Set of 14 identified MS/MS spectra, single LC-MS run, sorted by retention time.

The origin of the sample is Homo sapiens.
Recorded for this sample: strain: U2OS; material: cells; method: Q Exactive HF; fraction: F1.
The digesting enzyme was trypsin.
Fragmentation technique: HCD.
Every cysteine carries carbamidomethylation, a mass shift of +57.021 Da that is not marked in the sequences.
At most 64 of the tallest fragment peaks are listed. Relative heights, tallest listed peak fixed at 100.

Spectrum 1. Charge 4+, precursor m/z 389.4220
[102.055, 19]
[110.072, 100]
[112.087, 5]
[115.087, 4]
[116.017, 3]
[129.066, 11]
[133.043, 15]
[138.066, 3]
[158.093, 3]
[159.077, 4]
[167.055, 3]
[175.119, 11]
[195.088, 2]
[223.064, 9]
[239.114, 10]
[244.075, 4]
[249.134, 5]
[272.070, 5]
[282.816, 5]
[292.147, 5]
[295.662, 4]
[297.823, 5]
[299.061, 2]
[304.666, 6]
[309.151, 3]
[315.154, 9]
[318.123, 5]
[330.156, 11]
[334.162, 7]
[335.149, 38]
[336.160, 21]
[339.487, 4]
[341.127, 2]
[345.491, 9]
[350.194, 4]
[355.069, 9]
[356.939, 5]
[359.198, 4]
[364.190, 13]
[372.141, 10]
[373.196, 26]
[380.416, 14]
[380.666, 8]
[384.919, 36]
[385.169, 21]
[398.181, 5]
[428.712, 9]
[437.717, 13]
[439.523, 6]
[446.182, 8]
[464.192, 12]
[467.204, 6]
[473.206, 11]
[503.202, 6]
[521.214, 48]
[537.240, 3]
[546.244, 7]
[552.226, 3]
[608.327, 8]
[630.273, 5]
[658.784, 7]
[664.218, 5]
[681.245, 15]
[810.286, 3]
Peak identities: 102.06 imm E; 110.07 imm H; 112.09 imm R-NH3; 133.04 imm C(cam); 158.09 y1-NH3+; 159.08 internal TG; 175.12 y1+; 239.11 b2+; 249.13 b7+++; 292.15 b8+++; 295.66 b6-H2O++; 304.67 b6++; 318.12 y2-NH3+; 335.15 y2+; 341.13 y5++; 345.49 b9+++; 364.19 b7-H2O++; 373.20 b7++; 384.92 prec-H2O++++; 385.17 prec-NH3++++; 428.71 b8-H2O++; 437.72 b8++; 439.52 y11+++; 446.18 y3-H2O+; 464.19 y3+; 473.21 y12+++; 503.20 y4-H2O+; 521.21 y4+; 537.24 b10-H2O++; 546.24 b10++; 552.23 y8++; 608.33 b6+; 630.27 y10++; 658.78 y11++; 664.22 y5-NH3+; 681.25 y5+; 810.29 y6+
Proposed peptide: HTGGVRHECGECR
Reliability: very high
Competing matches: none found

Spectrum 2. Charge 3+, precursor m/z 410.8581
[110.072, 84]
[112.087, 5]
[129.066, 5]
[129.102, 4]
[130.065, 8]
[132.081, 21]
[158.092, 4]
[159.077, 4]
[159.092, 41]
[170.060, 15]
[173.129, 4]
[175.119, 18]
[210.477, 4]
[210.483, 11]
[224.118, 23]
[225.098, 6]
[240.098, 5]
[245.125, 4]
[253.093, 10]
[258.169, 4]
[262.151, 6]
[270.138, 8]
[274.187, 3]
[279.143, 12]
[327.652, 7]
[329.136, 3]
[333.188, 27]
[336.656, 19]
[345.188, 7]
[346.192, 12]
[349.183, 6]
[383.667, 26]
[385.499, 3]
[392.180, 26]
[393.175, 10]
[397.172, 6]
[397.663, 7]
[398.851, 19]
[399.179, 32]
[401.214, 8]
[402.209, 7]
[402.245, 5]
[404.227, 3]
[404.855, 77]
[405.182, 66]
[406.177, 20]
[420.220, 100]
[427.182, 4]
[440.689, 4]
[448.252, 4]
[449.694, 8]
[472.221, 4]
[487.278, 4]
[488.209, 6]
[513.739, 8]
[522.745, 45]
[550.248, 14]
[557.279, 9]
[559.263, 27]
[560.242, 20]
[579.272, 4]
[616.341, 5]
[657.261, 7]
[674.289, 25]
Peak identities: 110.07 imm H; 112.09 imm R-NH3; 158.09 y1-NH3+; 159.08 internal SA; 159.09 imm W; 175.12 y1+; 225.10 internal HS; 245.13 y2-NH3+; 253.09 internal DH; 262.15 y2+; 270.14 y5-H2O++; 279.14 y5++; 327.65 y6-H2O++; 329.14 b5-NH3++; 333.19 y3+; 336.66 y6++; 397.17 b6-H2O++; 397.66 b6-NH3++; 402.21 y4-H2O+; 404.86 prec-H2O+++; 405.18 prec-NH3+++; 406.18 b6++; 420.22 y4+; 440.69 b7-H2O++; 449.69 b7++; 472.22 y8++; 488.21 internal TRDD; 513.74 y9-H2O++; 522.75 y9++; 557.28 y5+; 559.26 b4+; 657.26 b5-NH3+; 674.29 b5+
Proposed peptide: WTRDDHSASR
Reliability: very high
Competing matches: none found

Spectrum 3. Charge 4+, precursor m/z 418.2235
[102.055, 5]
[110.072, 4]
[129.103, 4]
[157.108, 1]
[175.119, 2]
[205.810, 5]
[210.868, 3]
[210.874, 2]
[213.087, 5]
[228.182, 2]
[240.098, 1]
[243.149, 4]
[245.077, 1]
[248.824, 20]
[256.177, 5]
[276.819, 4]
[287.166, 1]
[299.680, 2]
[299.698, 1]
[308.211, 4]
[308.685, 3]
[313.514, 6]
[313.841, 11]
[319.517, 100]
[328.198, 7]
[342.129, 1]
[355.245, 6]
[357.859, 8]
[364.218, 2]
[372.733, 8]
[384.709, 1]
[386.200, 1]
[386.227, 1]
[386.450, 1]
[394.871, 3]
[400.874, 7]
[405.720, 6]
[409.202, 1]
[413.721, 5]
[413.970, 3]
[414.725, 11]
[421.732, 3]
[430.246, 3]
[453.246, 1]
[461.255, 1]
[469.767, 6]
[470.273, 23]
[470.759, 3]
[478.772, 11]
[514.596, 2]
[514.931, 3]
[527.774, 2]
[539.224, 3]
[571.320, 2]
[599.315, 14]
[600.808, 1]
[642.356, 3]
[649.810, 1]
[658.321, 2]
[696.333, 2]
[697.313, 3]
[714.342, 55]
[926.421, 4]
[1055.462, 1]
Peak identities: 102.06 imm E; 129.10 y1-H2O+; 205.81 y4+++; 213.09 internal DP; 228.18 a2+; 245.08 internal DE; 248.82 y5+++; 256.18 b2+; 287.17 y6+++; 299.70 y4-NH3++; 308.21 y4++; 319.52 y7+++; 342.13 internal EDP; 355.25 b3+; 357.86 y8+++; 364.22 y5-NH3++; 372.73 y5++; 400.87 y9+++; 413.72 prec-H2O++++; 413.97 prec-NH3++++; 421.73 y6-NH3++; 430.25 y6++; 453.25 b4-NH3+; 469.77 y7-H2O++; 470.27 b4+; 478.77 y7++; 527.77 y8-NH3++; 571.32 a5+; 599.32 b5+; 600.81 y9++; 649.81 y10-NH3++; 658.32 y10++; 696.33 b6-H2O+; 697.31 b6-NH3+; 714.34 b6+; 926.42 b8+; 1055.46 b9+
Proposed peptide: RVVDEDPDERRRK
Reliability: very high
Competing matches: none found

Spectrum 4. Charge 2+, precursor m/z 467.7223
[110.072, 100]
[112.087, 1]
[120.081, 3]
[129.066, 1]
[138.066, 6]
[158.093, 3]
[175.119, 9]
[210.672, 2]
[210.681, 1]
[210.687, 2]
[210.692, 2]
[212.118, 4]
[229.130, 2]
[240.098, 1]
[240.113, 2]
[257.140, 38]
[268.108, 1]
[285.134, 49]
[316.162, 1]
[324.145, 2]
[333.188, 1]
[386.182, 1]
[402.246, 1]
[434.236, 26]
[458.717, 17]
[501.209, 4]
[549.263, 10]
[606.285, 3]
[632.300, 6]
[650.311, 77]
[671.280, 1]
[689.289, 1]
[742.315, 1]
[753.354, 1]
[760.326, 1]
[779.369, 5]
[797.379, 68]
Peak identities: 110.07 imm H; 112.09 imm R-NH3; 120.08 imm F; 158.09 y1-NH3+; 175.12 y1+; 229.13 y2-NH3+; 257.14 a2+; 285.13 b2+; 316.16 y3-NH3+; 333.19 y3+; 386.18 b3+; 434.24 y4+; 458.72 prec-H2O++; 501.21 b4+; 549.26 y5+; 632.30 y6-H2O+; 650.31 y6+; 671.28 b6-H2O+; 689.29 b6+; 742.32 b7-H2O+; 760.33 b7+; 779.37 y7-H2O+; 797.38 y7+
Proposed peptide: HFTDTSAR
Reliability: very high
Competing matches: none found

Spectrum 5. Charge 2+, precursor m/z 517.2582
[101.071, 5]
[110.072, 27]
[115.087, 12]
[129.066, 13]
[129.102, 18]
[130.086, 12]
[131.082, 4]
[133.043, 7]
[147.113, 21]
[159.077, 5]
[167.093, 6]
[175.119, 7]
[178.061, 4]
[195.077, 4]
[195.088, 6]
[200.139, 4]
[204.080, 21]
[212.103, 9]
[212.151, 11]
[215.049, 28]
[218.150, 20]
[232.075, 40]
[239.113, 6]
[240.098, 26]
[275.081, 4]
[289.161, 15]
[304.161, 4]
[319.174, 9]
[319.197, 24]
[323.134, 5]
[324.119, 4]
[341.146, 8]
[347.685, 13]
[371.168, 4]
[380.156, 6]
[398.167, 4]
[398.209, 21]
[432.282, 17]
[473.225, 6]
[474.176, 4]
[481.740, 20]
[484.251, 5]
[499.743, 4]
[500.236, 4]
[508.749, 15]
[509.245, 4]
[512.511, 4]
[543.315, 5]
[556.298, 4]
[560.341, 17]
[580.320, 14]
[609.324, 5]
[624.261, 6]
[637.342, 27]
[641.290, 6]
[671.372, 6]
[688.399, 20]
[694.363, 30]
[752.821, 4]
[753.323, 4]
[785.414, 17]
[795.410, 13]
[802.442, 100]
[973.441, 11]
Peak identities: 101.07 imm Q; 129.10 y1-H2O+; 130.09 y1-NH3+; 133.04 imm C(cam); 147.11 y1+; 200.14 y2-H2O+; 204.08 a2+; 218.15 y2+; 232.08 b2+; 275.08 internal CN; 319.20 y3+; 371.17 internal NQQ; 432.28 y4+; 473.23 y8-NH3++; 474.18 b4+; 481.74 y8++; 484.25 internal NQQL; 508.75 prec-NH3++; 543.32 y5-NH3+; 560.34 y5+; 671.37 y6-NH3+; 688.40 y6+; 785.41 y7-NH3+; 802.44 y7+
Proposed peptide: ACNQQLTAK
Reliability: very high
Competing matches: none found

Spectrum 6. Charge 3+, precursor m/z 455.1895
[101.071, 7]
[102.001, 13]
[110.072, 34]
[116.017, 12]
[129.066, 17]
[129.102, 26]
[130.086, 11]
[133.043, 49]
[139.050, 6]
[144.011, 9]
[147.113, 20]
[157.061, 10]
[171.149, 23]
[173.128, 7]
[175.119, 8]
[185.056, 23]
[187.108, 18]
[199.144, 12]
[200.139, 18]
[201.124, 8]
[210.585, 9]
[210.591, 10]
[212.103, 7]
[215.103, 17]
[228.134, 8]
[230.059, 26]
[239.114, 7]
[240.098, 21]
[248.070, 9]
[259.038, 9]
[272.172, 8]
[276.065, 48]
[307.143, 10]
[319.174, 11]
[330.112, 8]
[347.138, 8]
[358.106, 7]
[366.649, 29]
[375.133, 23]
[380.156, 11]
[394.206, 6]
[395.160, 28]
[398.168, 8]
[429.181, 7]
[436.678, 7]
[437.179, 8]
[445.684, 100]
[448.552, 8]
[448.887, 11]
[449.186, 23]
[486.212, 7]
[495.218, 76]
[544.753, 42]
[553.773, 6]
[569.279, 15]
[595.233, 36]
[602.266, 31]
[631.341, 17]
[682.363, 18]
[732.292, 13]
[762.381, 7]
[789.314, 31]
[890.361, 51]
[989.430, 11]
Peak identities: 101.07 imm Q; 110.07 imm H; 129.10 y1-H2O+; 130.09 y1-NH3+; 133.04 a1+; 147.11 y1+; 171.15 internal VV-CO; 173.13 internal VT-CO; 187.11 internal DV-CO; 199.14 internal VV; 201.12 internal VT; 215.10 internal DV; 248.07 a2+; 276.07 b2+; 307.14 y2+; 347.14 a3+; 366.65 y5++; 375.13 b3+; 395.16 y6++; 436.68 y7-H2O++; 445.68 y7++; 449.19 prec-H2O+++; 486.21 y8-H2O++; 495.22 y8++; 544.75 y9++; 595.23 y4+; 602.27 y10++; 732.29 y5+; 789.31 y6+; 890.36 y7+; 989.43 y8+
Proposed peptide: CDVVTGHCQCK
Reliability: very high
Competing matches: none found

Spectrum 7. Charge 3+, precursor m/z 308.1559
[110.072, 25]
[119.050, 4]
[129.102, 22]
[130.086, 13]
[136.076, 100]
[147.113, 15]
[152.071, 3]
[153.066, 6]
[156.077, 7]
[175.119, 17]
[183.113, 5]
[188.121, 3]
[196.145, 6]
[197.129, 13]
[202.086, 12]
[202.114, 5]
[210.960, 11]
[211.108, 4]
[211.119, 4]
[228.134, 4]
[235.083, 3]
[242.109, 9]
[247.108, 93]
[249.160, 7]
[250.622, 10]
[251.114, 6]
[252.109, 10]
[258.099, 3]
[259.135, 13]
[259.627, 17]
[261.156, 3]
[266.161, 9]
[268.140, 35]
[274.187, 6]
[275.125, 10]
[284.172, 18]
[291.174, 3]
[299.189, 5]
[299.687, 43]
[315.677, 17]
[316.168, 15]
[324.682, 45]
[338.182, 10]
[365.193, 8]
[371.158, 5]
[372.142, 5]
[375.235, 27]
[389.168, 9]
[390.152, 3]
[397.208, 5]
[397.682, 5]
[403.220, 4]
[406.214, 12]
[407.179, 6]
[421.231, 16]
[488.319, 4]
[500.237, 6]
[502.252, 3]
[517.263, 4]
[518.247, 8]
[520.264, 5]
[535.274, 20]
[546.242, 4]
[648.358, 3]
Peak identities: 110.07 imm H; 129.10 y1-H2O+; 130.09 y1-NH3+; 136.08 imm Y; 147.11 y1+; 211.12 y3++; 228.13 internal LN; 247.11 a2+; 252.11 internal NH; 259.63 y4-NH3++; 266.16 y2-H2O+; 268.14 y4++; 275.13 internal HH; 284.17 y2+; 316.17 y5-NH3++; 324.68 y5++; 365.19 internal LNH; 371.16 b3-NH3+; 389.17 internal NHH; 403.22 y3-H2O+; 406.21 y6++; 421.23 y3+; 502.25 internal LNHH; 517.26 y4-H2O+; 518.25 y4-NH3+; 535.27 y4+; 648.36 y5+
Proposed peptide: (-17.03)-QYLNHHK
Reliability: very high
Competing matches: none found

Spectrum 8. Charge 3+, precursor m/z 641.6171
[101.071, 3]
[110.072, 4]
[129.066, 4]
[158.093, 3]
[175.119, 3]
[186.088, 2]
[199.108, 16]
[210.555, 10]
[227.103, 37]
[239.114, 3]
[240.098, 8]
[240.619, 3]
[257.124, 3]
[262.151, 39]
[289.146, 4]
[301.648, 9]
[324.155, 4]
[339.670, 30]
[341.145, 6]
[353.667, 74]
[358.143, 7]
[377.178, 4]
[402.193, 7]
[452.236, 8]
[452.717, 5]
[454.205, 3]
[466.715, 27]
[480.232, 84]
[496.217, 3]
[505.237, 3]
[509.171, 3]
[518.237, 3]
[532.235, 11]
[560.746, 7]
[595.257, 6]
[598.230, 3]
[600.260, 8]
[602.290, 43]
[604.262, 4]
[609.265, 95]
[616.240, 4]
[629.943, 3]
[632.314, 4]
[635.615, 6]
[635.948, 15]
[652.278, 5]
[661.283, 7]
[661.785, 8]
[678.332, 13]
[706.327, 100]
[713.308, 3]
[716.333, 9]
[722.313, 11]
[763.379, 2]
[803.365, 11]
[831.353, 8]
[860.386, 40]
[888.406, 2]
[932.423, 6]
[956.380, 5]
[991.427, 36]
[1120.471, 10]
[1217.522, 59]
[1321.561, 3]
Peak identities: 101.07 imm Q; 110.07 imm H; 158.09 y1-NH3+; 175.12 y1+; 199.11 internal PE-CO; 227.10 internal PE; 240.62 b4++; 262.15 y2+; 289.15 b5++; 301.65 y5++; 324.16 internal PEP; 341.15 internal PQD; 353.67 b6++; 358.14 internal PEM; 377.18 y3+; 402.19 b7++; 452.24 a4+; 466.72 b8++; 480.23 b4+; 496.22 y9++; 505.24 y4+; 532.24 b9++; 560.75 b10++; 595.26 b11-H2O++; 600.26 y11-H2O++; 602.29 y5+; 604.26 b11++; 609.27 y11++; 616.24 internal PEMGSN; 635.62 prec-H2O+++; 635.95 prec-NH3+++; 652.28 b12-H2O++; 661.28 b12++; 661.79 b12++ iso1; 678.33 a6+; 706.33 b6+; 713.31 y13-H2O++; 716.33 y6+; 722.31 y13++; 831.35 b15++; 860.39 y8+; 932.42 b8+; 991.43 y9+; 1217.52 y11+; 1321.56 b12+
Proposed peptide: REGHPEPEMGSNPQDSR
Reliability: very high
Competing matches: none found

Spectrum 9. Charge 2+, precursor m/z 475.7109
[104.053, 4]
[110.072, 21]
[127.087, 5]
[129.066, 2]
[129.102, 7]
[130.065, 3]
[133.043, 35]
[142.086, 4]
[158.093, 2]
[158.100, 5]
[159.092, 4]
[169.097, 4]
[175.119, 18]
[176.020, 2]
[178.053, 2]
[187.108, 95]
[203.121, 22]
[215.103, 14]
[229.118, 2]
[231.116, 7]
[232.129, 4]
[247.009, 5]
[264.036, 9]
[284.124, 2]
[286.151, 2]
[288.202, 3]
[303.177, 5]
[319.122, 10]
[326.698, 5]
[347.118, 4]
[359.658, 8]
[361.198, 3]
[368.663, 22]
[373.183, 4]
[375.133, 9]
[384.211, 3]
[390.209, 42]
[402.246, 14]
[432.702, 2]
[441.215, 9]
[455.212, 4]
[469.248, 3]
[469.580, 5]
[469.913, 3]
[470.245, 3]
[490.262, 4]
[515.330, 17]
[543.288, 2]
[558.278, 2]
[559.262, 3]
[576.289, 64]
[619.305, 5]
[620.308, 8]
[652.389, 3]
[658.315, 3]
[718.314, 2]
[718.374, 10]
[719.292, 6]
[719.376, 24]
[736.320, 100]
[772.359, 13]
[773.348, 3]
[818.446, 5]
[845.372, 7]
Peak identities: 133.04 imm C(cam); 158.09 y1-NH3+; 159.09 imm W; 175.12 y1+; 187.11 a2+; 215.10 b2+; 286.15 y2-NH3+; 303.18 y2+; 319.12 internal CW-CO; 347.12 internal CW; 359.66 y5-H2O++; 368.66 y5++; 373.18 y3-NH3+; 375.13 b3+; 390.21 y3+; 558.28 y4-H2O+; 559.26 y4-NH3+; 576.29 y4+; 718.31 y5-H2O+; 719.29 y5-NH3+; 736.32 y5+
Proposed peptide: DVCWSQR
Reliability: very high
Competing matches: none found

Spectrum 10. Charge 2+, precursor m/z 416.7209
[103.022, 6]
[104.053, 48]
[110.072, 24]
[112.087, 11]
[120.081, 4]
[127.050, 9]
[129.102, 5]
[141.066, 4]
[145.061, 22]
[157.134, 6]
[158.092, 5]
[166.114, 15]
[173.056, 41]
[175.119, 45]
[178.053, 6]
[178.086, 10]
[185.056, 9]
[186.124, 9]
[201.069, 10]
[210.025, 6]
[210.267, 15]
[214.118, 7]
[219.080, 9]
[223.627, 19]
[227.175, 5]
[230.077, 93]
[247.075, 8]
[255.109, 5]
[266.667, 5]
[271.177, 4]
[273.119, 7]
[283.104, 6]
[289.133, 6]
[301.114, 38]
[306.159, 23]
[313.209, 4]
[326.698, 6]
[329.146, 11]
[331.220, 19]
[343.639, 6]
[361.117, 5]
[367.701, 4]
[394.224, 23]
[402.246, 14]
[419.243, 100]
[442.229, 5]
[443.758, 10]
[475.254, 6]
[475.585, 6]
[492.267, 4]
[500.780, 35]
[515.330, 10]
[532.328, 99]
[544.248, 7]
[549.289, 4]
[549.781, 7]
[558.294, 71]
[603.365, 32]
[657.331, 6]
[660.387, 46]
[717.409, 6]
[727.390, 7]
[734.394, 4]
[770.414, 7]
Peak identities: 104.05 imm M; 112.09 imm R-NH3; 145.06 a2+; 158.09 y1-NH3+; 173.06 b2+; 175.12 y1+; 227.18 internal IL; 230.08 b3+; 266.67 y4++; 273.12 a4+; 283.10 b4-H2O+; 289.13 y2-NH3+; 301.11 b4+; 306.16 y2+; 419.24 y3+; 532.33 y4+; 603.37 y5+; 660.39 y6+; 717.41 y7+
Proposed peptide: DGGAILMR
Reliability: very high
Competing matches: none found

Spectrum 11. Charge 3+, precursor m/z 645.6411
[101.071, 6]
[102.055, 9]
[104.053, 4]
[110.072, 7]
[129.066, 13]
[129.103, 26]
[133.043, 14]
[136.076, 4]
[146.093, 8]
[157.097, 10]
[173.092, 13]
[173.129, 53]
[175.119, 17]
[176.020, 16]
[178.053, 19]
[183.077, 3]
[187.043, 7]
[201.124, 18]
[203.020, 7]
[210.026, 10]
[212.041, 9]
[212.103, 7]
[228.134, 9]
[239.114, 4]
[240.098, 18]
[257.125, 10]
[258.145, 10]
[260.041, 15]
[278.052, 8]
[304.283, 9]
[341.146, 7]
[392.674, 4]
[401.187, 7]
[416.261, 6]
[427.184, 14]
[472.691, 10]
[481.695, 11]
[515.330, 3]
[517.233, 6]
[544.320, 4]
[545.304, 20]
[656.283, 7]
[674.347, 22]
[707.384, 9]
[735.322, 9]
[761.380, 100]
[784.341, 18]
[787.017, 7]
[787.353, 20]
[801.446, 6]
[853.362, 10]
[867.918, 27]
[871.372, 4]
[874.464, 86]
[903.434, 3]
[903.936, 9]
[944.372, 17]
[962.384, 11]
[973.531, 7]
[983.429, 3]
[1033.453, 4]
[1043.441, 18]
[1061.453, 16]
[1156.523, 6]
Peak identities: 101.07 imm Q; 102.06 a1+; 104.05 imm M; 129.07 internal AG; 133.04 imm C(cam); 173.09 a2+; 173.13 internal LS-CO; 175.12 y1+; 183.08 b2-H2O+; 201.12 internal LS; 240.10 b3-H2O+; 392.67 b7-H2O++; 416.26 y3+; 472.69 b8-H2O++; 481.70 b8++; 545.30 y4+; 656.28 b6-H2O+; 674.35 y5+; 761.38 y6+; 784.34 b7-H2O+; 867.92 y14++; 874.46 y7+; 903.43 y15++; 944.37 b8-H2O+; 962.38 b8+; 973.53 y8+; 1033.45 a9+; 1043.44 b9-H2O+; 1061.45 b9+; 1156.52 b10-H2O+
Proposed peptide: EAGMREQCVLSEEQIR
Reliability: very high
Competing matches: none found

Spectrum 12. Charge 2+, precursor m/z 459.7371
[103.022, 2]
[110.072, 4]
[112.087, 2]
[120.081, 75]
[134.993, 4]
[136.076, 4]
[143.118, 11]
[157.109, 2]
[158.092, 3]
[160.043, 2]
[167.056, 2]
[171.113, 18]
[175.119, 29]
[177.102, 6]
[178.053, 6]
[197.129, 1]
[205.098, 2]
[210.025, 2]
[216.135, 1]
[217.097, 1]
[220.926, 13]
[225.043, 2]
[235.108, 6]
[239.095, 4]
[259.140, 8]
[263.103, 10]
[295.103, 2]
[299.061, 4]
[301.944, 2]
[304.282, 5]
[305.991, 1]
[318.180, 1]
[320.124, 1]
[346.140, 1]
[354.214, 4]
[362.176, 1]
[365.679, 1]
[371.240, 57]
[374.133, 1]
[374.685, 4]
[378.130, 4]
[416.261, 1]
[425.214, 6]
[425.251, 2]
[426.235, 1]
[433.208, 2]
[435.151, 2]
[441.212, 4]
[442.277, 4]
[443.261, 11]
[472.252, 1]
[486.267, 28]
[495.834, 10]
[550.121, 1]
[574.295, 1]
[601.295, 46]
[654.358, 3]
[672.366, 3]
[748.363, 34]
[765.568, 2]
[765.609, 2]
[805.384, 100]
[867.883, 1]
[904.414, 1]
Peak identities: 112.09 imm R-NH3; 120.08 imm F; 143.12 a2+; 157.11 y1-H2O+; 158.09 y1-NH3+; 171.11 b2+; 175.12 y1+; 177.10 internal GF-CO; 197.13 internal PV; 205.10 internal GF; 235.11 internal FD-CO; 263.10 internal FD; 318.18 b3+; 320.12 internal GFD; 354.21 y3-NH3+; 365.68 y6-H2O++; 371.24 y3+; 374.69 y6++; 378.13 internal FDD; 433.21 b4+; 435.15 internal GFDD; 486.27 y4+; 601.30 y5+; 748.36 y6+; 805.38 y7+
Proposed peptide: LGFDDPVR
Reliability: very high
Competing matches: none found

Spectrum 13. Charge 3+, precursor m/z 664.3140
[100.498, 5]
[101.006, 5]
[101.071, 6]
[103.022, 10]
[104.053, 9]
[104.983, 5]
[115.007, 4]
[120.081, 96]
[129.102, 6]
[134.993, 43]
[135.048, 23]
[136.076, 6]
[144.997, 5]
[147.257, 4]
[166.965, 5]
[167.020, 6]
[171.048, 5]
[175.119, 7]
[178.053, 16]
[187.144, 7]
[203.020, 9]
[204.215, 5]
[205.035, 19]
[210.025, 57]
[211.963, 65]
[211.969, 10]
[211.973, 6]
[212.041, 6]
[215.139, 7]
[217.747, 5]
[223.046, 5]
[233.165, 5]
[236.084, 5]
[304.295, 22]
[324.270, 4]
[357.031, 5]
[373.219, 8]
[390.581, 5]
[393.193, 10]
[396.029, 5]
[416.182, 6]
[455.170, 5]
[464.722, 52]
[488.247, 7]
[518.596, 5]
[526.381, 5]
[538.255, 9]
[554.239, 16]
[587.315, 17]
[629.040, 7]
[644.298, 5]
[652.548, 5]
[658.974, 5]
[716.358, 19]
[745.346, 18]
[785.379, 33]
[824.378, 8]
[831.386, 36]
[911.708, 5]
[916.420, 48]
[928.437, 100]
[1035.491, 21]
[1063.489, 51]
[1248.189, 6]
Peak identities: 101.07 a1+; 104.05 imm M; 120.08 imm F; 175.12 y1+; 373.22 y3+; 393.19 b6++; 464.72 y8++; 488.25 y4+; 538.26 y9++; 587.32 y5+; 716.36 y6+; 785.38 b6+; 831.39 y7+; 916.42 b7+; 928.44 y8+; 1035.49 a8+; 1063.49 b8+
Proposed peptide: QERLEEMFPDEVDTPR
Reliability: very high
Competing matches: none found

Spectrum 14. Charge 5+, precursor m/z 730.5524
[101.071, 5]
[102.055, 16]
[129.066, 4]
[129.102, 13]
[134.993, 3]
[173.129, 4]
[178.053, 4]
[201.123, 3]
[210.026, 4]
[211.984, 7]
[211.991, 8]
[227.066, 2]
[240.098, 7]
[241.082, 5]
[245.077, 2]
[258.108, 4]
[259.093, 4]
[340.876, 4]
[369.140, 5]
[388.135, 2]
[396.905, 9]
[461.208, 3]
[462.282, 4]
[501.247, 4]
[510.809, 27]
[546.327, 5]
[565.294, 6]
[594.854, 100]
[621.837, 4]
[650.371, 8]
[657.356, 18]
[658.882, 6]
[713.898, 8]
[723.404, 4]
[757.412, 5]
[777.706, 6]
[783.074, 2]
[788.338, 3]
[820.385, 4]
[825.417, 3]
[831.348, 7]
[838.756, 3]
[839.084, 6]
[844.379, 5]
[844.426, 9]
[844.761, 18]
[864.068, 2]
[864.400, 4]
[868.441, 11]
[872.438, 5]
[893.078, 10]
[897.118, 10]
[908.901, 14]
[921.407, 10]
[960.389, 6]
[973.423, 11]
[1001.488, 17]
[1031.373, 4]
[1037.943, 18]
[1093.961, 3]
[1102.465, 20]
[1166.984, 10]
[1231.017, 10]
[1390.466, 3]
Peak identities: 101.07 imm Q; 102.06 imm E; 129.07 internal AG; 173.13 a2+; 201.12 b2+; 227.07 internal ED-H2O; 240.10 internal EQ-H2O; 241.08 internal EE-H2O; 245.08 internal ED; 258.11 internal EQ; 259.09 internal EE; 340.88 y8+++; 388.14 internal EEE; 396.91 y10+++; 462.28 y7++; 510.81 y8++; 546.33 y9++; 594.85 y10++; 650.37 y11-NH3++; 658.88 y11++; 723.40 y12++; 825.42 y20+++; 831.35 b7+; 844.38 b15++; 844.43 y21+++; 844.76 y21+++ iso1; 897.12 y23+++; 908.90 b16++; 960.39 b8+; 973.42 b17++; 1037.94 b18++; 1093.96 b19-NH3++; 1102.47 b19++; 1166.98 b20++; 1231.02 b21++
Proposed peptide: SLREDDDESAGENRLEEEEEQPAPPVLPWRR
Reliability: very high
Competing matches: none found